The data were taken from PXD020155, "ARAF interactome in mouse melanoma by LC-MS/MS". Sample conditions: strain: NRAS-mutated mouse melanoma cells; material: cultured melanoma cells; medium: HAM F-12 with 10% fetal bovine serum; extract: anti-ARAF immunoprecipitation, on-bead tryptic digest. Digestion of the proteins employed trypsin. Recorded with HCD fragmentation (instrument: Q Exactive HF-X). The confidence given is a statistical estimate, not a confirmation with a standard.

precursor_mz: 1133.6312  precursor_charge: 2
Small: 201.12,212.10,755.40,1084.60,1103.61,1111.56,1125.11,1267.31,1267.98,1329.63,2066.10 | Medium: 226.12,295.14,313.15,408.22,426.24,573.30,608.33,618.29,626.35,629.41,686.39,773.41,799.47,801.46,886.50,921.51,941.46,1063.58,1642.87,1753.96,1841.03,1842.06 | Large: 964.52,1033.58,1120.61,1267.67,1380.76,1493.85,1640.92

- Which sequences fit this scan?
  VTPQSLFILFGVYGDVQRVK - 0.99

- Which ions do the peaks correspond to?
  * 629.41 = y5
* 801.46 = y7
* 964.52 = y8
* 1063.58 = y9
* 1120.61 = y10
* 1267.67 = y11
* 1380.76 = y12
* 1493.85 = y13
* 1640.92 = y14
* 1841.03 = y16
* 1033.58 = y18(2+)
* 201.12 = b2
* 426.24 = b4
* 626.35 = b6
* 773.41 = b7
* 886.50 = b8
* 408.22 = b4-H2O
* 608.33 = b6-H2O
* 755.40 = b7-H2O
* 1125.11 = precursor-NH3(2+)
* 226.12 = int. PQ
* 295.14 = int. PQS-H2O
* 313.15 = int. PQS
* 573.30 = int. PQSLF
* 686.39 = int. PQSLFI

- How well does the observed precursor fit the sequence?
  The theoretical value, m/z 1133.6333, yields a relative error of -1.9 ppm.

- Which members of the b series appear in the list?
  b2, b4, b6, b7 and b8.

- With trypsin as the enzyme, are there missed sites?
  Count: 1. Location: after R18.